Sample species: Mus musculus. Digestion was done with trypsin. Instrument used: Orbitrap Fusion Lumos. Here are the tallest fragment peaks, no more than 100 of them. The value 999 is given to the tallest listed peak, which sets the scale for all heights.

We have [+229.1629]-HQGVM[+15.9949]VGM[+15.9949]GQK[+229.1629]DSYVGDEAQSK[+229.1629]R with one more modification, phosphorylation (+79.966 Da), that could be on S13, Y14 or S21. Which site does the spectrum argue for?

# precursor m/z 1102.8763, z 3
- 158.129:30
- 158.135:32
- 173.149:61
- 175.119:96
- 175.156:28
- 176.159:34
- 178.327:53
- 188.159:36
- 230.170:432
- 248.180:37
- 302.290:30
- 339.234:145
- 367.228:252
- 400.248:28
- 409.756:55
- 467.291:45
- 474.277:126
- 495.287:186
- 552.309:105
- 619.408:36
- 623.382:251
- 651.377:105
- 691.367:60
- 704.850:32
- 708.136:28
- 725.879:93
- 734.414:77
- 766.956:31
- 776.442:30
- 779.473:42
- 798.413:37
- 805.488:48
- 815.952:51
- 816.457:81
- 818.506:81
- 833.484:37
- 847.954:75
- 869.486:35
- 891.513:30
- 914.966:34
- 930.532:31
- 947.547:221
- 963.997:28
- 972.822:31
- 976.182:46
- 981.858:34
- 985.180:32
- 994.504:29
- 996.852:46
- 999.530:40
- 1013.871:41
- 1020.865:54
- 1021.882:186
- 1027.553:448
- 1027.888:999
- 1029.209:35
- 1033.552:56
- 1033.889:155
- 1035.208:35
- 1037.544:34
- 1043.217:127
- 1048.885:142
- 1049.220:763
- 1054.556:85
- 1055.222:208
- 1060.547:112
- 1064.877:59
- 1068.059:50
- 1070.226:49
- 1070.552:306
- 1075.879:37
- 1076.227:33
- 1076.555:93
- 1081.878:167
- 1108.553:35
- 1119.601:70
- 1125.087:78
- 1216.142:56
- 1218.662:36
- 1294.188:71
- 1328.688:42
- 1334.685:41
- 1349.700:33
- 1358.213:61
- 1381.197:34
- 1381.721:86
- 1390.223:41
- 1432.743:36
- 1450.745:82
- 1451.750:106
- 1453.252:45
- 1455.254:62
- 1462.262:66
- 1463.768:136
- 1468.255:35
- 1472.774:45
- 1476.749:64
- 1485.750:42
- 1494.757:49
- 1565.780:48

The modification is located at S13, i.e. [+229.1629]-HQGVM[+15.9949]VGM[+15.9949]GQK[+229.1629]DS[+79.9663]YVGDEAQSK[+229.1629]R. Placement on S13 fits y10 2+ at 691.367 and y10 at 1381.721; placement on Y14 does not. The assignment to S13 agrees with y6 2+ at 474.277, y6 at 947.547 and y10 at 1381.721, while the assignment to S21 does not.

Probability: 0.99
Interpreted peaks: 230.17 [intact tag]; 367.23 [b1]; 623.38 [a4]; 947.55 [y6]; 495.29 [b2]; 339.23 [a1]; 474.28 [y6 2+]; 1451.75 [y11-H3PO4 isotope]; 651.38 [b4]; 552.31 [b3]; 175.12 [y1]; 725.88 [y11-H3PO4 2+]; 1381.72 [y10]; 1054.56 [y15-H3PO4 2+]; 1450.75 [y11-H3PO4]; 818.51 [y5]; 734.41 [b5-CH4SO]; 1119.60 [y8]; 691.37 [y10 2+]; 409.76 [y5 2+]; 1070.23 [precursor-H3PO4 3+]; 1565.78 [y12-H3PO4]; 467.29 [a2]; 798.41 [b5]; 833.48 [b6-CH4SO]; 619.41 [y3]; 1218.66 [y9]; 1037.54 [b8-CH4SO]